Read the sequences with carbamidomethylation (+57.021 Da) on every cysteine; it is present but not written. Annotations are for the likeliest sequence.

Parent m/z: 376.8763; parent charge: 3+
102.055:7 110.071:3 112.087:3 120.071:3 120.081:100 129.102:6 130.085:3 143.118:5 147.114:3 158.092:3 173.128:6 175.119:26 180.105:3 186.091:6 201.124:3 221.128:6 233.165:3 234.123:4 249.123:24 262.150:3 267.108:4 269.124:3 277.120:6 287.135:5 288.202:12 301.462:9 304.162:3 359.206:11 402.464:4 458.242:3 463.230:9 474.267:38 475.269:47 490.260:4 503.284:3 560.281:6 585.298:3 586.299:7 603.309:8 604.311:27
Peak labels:
102.055 a1
110.071 immonium H
112.087 immonium R-NH3
158.092 y1-NH3
175.119 y1
180.105 y3 2+
262.150 y2
267.108 b2
359.206 y3
463.230 b4
560.281 b5
Ranked matches:
  EHPVPPLPSR, probability 0.99
PTMs: none
Molecular formula: C51H81N15O14
Calculated mass: 1127.6087 Da
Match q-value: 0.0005
Precursor neutral mass: 1127.607 Da
Residues the ladder does not order: E1-H2, P3-V4, P6-L7

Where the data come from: The sample was taken from Sus scrofa domesticus. Protease: trypsin. Spectra from Q Exactive HF, fragmentation method HCD.